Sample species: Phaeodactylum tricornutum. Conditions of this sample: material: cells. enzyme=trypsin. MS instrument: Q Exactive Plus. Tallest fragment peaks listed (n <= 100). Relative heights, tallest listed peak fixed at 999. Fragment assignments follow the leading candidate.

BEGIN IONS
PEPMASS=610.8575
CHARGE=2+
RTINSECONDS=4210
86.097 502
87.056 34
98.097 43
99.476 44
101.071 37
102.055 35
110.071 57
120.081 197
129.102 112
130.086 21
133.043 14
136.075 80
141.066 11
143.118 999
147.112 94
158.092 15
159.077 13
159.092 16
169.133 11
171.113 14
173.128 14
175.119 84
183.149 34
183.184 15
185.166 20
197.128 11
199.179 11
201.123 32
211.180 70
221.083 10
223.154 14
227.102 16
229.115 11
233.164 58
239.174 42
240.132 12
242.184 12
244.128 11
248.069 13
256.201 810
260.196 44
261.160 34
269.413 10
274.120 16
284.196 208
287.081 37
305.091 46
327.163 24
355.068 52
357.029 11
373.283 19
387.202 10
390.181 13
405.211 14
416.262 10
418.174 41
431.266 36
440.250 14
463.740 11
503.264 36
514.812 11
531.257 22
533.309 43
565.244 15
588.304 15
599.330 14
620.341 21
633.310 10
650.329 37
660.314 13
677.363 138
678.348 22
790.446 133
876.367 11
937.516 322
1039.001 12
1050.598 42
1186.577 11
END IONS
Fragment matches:
ion	m/z
y1	147.11
y2	260.20
y3	373.28
y4	533.31
y5	620.34
y6	677.36
y7	790.45
y8	937.52
y9	1050.60
b1	171.11
b2	284.20
b3	431.27
y1-H2O	129.10
y1-NH3	130.09
y2-H2O	242.18
a1	143.12
a2	256.20
internal-LF-CO	233.16
internal-SC[Carbamidomethyl]	248.07
internal-LF	261.16
internal-C[Carbamidomethyl]I	274.12
internal-GSC[Carbamidomethyl]-H2O	287.08
internal-GSC[Carbamidomethyl]	305.09
internal-C[Carbamidomethyl]IL	387.20
internal-FLGS	405.21
internal-LGSC[Carbamidomethyl]	418.17
imm L/I	86.10
imm F	120.08
imm C(cam)	133.04
Best hit: [Carbamidomethyl]-LLFLGSC[Carbamidomethyl]ILK
How sure: 0.90
Molecular formula: C57H97N13O14S | Theoretical neutral mass: 1219.6999 Da | Precursor mass error: +0.5 ppm | Share of listed intensity explained: 77% | Backbone bonds with an ion: 9 of 9 | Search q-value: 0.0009 | Taxon: Phaeodactylum tricornutum | Measured neutral mass: 1219.700 Da